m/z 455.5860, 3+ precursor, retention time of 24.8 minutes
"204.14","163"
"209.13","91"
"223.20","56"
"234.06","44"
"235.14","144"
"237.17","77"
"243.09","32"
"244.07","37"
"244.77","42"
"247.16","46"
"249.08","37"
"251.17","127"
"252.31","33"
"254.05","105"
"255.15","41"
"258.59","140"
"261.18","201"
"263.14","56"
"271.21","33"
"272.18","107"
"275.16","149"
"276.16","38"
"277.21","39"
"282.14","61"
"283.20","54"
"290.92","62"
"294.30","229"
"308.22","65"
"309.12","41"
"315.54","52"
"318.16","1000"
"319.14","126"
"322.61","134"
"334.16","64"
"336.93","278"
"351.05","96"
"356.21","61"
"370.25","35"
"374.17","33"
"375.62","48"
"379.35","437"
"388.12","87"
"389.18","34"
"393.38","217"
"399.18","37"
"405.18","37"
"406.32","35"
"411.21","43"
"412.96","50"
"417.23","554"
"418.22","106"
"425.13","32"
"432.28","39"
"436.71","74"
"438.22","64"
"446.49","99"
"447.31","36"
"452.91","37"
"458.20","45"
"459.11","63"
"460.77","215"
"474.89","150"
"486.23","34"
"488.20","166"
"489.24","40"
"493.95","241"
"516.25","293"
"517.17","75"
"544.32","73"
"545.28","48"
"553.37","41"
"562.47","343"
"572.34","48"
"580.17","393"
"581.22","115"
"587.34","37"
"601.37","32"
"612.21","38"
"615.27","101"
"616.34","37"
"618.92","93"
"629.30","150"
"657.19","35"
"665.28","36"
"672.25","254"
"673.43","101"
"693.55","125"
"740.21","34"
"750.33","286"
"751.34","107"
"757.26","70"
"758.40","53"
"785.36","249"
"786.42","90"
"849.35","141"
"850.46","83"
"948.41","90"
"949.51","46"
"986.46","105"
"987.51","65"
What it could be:
#1 GAIHHVGLYVGGGK (99%)
Modifications: none; Theoretical neutral mass: 1363.7361 Da; Matched intensity: 61%; Cleavages seen: 11 of 13; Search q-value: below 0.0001; Species: Bacillus subtilis; Precursor neutral mass: 1363.736 Da
Peak annotations: 204.14 [y2] | 209.13 [y5^2+] | 258.59 [b5^2+] | 261.18 [y3] | 318.16 [y4] | 336.93 [b7^2+] | 379.35 [b4] | 388.12 [b12^3+] | 393.38 [b8^2+] | 417.23 [y5] | 418.22 [y5 isotope] | 474.89 [b9^2+] | 493.95 [y10^2+] | 516.25 [b5] | 517.17 [b5 isotope] | 562.47 [y11^2+] | 580.17 [y6] | 615.27 [b6] | 616.34 [b6 isotope] | 618.92 [y12^2+] | 672.25 [b7] | 673.43 [b7 isotope] | 693.55 [y7] | 750.33 [y8] | 751.34 [y8 isotope] | 785.36 [b8] | 786.42 [b8 isotope] | 849.35 [y9] | 850.46 [y9 isotope] | 948.41 [b9] | 949.51 [b9 isotope] | 986.46 [y10] | 987.51 [y10 isotope]

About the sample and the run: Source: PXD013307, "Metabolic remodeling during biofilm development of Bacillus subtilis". organism=Bacillus subtilis subsp. subtilis NCIB 3610 = ATCC 6051 = DSM 10. Conditions of this sample: strain: NCIB 3610; material: pellicle biofilm cells; time: 28 h. Proteolytic enzyme: trypsin. Fragmented using HCD. The fragment scans are low resolution (about ±0.5 m/z).